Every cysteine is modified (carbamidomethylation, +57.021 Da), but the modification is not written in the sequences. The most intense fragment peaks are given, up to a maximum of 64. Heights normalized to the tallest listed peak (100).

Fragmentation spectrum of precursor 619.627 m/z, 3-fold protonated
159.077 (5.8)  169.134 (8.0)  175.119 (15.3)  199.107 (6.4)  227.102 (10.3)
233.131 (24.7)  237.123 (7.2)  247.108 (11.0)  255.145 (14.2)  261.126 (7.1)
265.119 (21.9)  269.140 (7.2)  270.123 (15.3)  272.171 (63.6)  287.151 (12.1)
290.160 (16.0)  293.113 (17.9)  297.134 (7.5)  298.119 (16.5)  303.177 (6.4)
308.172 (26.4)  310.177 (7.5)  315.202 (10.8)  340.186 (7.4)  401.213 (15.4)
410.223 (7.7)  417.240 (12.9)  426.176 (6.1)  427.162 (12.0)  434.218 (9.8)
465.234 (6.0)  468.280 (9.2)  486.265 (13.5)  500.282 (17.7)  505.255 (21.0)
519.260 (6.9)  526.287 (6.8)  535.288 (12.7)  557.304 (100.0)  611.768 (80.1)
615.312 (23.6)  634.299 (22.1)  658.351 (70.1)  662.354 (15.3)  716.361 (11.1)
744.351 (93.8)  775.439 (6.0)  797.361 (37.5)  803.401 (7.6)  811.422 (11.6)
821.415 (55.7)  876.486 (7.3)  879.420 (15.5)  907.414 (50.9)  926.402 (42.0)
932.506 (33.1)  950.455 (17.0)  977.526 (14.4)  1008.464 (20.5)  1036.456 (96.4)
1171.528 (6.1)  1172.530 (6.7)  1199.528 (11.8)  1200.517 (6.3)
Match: RLSEEEYEYTGVEPR
Posterior probability: 99%
Not ruled out: none
Modifications: none | Elemental formula: C80H121N21O30 | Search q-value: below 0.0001
Identified fragments:
| m/z | ion |
|---|---|
| 159.08 | internal TG |
| 175.12 | y1 |
| 199.11 | internal EP-CO |
| 227.10 | internal EP |
| 237.12 | internal YT-CO |
| 247.11 | internal YT-H2O |
| 255.15 | y2-NH3 |
| 265.12 | internal YT |
| 272.17 | y2 |
| 293.11 | internal EY |
| 401.21 | y3 |
| 486.27 | b4 |
| 500.28 | y4 |
| 557.30 | y5 |
| 615.31 | b5 |
| 658.35 | y6 |
| 716.36 | a6 |
| 744.35 | b6 |
| 803.40 | y7-H2O |
| 821.42 | y7 |
| 879.42 | a7 |
| 907.41 | b7 |
| 950.46 | y8 |
| 1008.46 | a8 |
| 1036.46 | b8 |
| 1171.53 | a9 |
| 1172.53 | a9 13C |
| 1199.53 | b9 |

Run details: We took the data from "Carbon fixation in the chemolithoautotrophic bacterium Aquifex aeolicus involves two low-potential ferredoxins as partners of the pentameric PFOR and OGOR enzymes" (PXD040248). Organism: Aquifex aeolicus. Sample details: strain: VF5; material: cells; medium: SME mineral medium with thiosulfate under H2/CO2; time: late exponential phase; extract: total protein extract (5% SDS), S-Trap digestion. Protease: trypsin. Fragmentation by HCD; spectra measured on Q Exactive.